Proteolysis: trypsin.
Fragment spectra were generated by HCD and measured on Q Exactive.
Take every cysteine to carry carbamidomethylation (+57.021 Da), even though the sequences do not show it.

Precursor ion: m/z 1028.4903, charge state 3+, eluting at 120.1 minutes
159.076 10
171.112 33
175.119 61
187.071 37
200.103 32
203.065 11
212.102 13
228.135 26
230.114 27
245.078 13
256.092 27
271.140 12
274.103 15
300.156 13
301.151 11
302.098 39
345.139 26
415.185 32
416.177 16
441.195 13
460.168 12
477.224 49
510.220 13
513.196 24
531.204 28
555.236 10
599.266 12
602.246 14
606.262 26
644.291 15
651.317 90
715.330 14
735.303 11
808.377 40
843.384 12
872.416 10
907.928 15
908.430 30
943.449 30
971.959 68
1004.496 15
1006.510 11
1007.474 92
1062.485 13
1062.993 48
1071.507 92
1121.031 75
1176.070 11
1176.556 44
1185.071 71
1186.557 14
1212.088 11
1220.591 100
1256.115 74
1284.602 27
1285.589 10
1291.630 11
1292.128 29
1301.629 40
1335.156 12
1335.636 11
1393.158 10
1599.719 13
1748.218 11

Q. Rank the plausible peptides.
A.
1. LGEDSAAAQVQAGAAQGGAEPAELREEAACR - 0.99

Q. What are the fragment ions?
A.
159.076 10 int SA
171.112 33 b2
175.119 61 y1
187.071 37 int GE
200.103 32 int AQ
203.065 11 int DS
212.102 13 int SAA-18
228.135 26 int QV
230.114 27 int SAA
245.078 13 int ED
256.092 27 int DSA-18
271.140 12 int AAQ
274.103 15 int DSA
300.156 13 b3
301.151 11 int SAAA
302.098 39 int GED
345.139 26 int DSAA
415.185 32 b4
416.177 16 ?
441.195 13 ?
460.168 12 ?
477.224 49 y4
510.220 13 ?
513.196 24 ?
531.204 28 ?
555.236 10 b6-18
599.266 12 ?
602.246 14 ?
606.262 26 y5
644.291 15 b7
651.317 90 y11^2
715.330 14 b8
735.303 11 y6
808.377 40 y15^2
843.384 12 b9
872.416 10 y16^2
907.928 15 y17^2
908.430 30 y17^2 isotope
943.449 30 y18^2
971.959 68 y19^2
1004.496 15 y8
1006.510 11 ?
1007.474 92 y20^2
1062.485 13 y21-18^2
1062.993 48 y21-17^2
1071.507 92 y21^2
1121.031 75 y22^2
1176.070 11 y23-18^2
1176.556 44 y23-17^2
1185.071 71 y23^2
1186.557 14 y10-18
1212.088 11 y24-17^2
1220.591 100 y24^2
1256.115 74 y25^2
1284.602 27 y11-17
1285.589 10 ?
1291.630 11 y26^2
1292.128 29 y26^2 isotope
1301.629 40 y11
1335.156 12 y27^2
1335.636 11 ?
1393.158 10 ?
1599.719 13 ?
1748.218 11 ?

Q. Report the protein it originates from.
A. Testis-specific Y-encoded-like protein 5 (Tspyl5, Q69ZB3), residues 44 to 74.

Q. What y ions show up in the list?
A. y1, y4, y5, y6, y8, y11, y15, y16, y17, y18, y19, y20, y21, y22, y23, y24, y25, y26 and y27.

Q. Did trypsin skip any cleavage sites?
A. Missed sites: 1, after R25.